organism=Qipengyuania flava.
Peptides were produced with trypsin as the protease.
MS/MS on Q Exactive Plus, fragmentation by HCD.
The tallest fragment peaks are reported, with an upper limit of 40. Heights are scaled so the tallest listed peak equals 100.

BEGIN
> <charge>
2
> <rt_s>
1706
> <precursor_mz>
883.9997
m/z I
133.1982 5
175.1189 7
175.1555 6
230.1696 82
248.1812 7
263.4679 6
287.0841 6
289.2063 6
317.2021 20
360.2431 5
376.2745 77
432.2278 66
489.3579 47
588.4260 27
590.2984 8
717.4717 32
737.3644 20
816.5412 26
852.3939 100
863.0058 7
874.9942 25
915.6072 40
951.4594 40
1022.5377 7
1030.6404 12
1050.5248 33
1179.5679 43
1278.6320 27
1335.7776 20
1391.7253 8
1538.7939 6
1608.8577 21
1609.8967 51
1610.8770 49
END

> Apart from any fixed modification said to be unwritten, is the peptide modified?
Yes, this peptide carries a TMT 6/10/11-plex tag on the N-terminus and a TMT 6/10/11-plex tag on K12.

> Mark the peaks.
376.2745 [y1 +K(+229.16)], 489.3579 [y2 +L], 588.4260 [y3 +V], 717.4717 [y4 +E], 816.5412 [y5 +V], 915.6072 [y6 +V], 1030.6404 [y7 +D], 1335.7776 [y10 +TGF], 317.2021 [b1 +(+229.16)-S], 432.2278 [b2 +D], 590.2984 [b4 +TG], 737.3644 [b5 +F], 852.3939 [b6 +D], 951.4594 [b7 +V], 1050.5248 [b8 +V], 1179.5679 [b9 +E], 1278.6320 [b10 +V], 1391.7253 [b11 +L], 289.2063 [a1], 1022.5377 [a8], 874.9942 [prec-H2O^2+], 230.1696 [cleaved tag]

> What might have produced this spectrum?
(+229.16)-SDTGFDVVEVLK(+229.16)
How sure: very high

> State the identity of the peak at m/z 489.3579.
The ion y2 accounts for m/z 489.3579: the last 2 residues (LK), charge 1+.

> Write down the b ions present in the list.
b1, b2, b4, b5, b6, b7, b8, b9, b10 and b11.

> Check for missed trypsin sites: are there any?
No, none.